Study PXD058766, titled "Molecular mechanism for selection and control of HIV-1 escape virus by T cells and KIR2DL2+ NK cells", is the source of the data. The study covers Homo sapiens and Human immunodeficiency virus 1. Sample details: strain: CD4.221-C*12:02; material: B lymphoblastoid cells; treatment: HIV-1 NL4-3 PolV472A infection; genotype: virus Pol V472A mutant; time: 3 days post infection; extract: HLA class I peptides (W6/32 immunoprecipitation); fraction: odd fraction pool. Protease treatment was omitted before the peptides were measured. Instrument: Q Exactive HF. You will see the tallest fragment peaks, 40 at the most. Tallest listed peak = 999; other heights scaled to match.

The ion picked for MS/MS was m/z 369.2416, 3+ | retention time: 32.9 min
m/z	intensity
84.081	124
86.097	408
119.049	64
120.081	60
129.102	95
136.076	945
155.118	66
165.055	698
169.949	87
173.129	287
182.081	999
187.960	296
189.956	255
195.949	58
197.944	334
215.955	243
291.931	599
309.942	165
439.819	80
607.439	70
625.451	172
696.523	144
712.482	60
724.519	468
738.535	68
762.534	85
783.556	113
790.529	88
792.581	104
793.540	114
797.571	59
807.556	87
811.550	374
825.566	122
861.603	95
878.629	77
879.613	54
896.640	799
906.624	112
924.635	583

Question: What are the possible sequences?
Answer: RIKKVVSIY, probability 0.99

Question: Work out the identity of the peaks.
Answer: 84.081 = immonium K-NH3, 86.097 = immonium L/I, 136.076 = immonium Y, 182.081 = y1, 607.439 = b5-H2O, 625.451 = b5, 696.523 = a6, 724.519 = b6, 783.556 = a7, 793.540 = b7-H2O, 811.550 = b7, 896.640 = a8, 906.624 = b8-H2O, 924.635 = b8

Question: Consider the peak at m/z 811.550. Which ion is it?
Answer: Assignment for m/z 811.550: b7, i.e. the first 7 residues (RIKKVVS), charge 1+.